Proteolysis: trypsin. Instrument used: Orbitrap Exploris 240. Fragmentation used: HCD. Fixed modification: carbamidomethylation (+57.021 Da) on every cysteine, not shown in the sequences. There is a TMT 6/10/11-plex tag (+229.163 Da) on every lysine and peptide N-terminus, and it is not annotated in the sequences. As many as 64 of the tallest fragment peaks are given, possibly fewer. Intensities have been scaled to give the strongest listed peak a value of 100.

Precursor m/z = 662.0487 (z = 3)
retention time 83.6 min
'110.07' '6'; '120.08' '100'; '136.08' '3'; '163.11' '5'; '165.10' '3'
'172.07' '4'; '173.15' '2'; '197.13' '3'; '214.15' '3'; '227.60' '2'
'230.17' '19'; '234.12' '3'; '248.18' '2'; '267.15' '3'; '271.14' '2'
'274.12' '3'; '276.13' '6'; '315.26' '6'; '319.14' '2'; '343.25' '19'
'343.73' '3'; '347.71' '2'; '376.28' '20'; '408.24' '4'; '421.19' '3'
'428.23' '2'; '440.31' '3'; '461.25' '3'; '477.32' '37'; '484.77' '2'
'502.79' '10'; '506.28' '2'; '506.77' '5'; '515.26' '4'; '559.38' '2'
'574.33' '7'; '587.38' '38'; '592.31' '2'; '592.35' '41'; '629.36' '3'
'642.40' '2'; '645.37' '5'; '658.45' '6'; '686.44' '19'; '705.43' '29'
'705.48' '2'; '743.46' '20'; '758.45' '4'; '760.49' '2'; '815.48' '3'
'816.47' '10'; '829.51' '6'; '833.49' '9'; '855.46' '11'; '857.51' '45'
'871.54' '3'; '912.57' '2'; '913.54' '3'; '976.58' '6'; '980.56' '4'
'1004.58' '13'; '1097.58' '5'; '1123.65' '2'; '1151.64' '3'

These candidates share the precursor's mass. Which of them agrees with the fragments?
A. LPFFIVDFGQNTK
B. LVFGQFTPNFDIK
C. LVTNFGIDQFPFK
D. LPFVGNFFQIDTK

It is D, LPFVGNFFQIDTK.

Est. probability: 99%
Labelled peaks:
- 120.08: Imm-F
- 857.51: b6
- 592.35: y3
- 587.38: b3
- 477.32: y2
- 705.43: y4
- 376.28: y1
- 743.46: b5
- 230.17: intact tag
- 343.25: b1
- 686.44: b4
- 1004.58: b7
- 816.47: y5-NH3
- 833.49: y5
- 574.33: y3-H2O
- 276.13: internal-FQ
- 976.58: a7
- 315.26: a1
- 829.51: a6
- 658.45: a4
- 980.56: y6
- 172.07: internal-GN
- 408.24: y5-H2O++
- 515.26: internal-PFVGN
- 1151.64: b8
- 815.48: y5-H2O
- 440.31: b2
- 559.38: a3
- 271.14: internal-VGN
- 319.14: internal-GNF
- 1123.65: a8